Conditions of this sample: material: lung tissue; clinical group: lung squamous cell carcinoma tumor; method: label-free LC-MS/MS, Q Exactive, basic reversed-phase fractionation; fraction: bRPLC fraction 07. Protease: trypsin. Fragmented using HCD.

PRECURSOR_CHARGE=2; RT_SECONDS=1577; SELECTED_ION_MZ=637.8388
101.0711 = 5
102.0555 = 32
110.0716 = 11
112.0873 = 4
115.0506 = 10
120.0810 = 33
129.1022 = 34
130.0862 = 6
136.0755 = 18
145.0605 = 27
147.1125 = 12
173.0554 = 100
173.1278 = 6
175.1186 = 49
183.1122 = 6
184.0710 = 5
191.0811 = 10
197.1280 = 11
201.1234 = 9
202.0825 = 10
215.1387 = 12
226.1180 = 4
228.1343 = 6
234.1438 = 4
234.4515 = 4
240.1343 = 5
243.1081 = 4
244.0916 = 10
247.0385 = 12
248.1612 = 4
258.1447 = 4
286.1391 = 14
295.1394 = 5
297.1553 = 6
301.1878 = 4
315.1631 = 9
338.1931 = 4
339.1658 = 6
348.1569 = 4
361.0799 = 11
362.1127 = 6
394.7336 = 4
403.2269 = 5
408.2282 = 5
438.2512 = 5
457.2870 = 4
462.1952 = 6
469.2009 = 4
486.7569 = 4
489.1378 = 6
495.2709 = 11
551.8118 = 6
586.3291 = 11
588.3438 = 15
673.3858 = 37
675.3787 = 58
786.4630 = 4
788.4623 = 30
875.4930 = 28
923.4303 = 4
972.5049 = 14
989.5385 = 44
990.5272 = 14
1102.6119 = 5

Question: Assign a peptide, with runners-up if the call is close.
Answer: (+43.01)-EINSLSGKLDR (99%)

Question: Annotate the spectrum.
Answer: 102.0555 [immonium E] | 112.0873 [immonium R-NH3] | 145.0605 [a1] | 173.0554 [b1] | 173.1278 [int SL-CO] | 175.1186 [y1] | 183.1122 [int SL-H2O] | 184.0710 [int NS-H2O] | 201.1234 [int SL] | 202.0825 [int NS] | 228.1343 [int IN] | 258.1447 [a2] | 286.1391 [b2] | 297.1553 [int INS-H2O] | 315.1631 [int INS] | 338.1931 [y6++] | 394.7336 [y7++] | 403.2269 [y3] | 438.2512 [y8++] | 469.2009 [b4-H2O] | 486.7569 [y9-NH3++] | 495.2709 [y9++] | 551.8118 [y10++] | 588.3438 [y5] | 675.3787 [y6] | 788.4623 [y7] | 875.4930 [y8] | 972.5049 [y9-NH3] | 989.5385 [y9] | 1102.6119 [y10]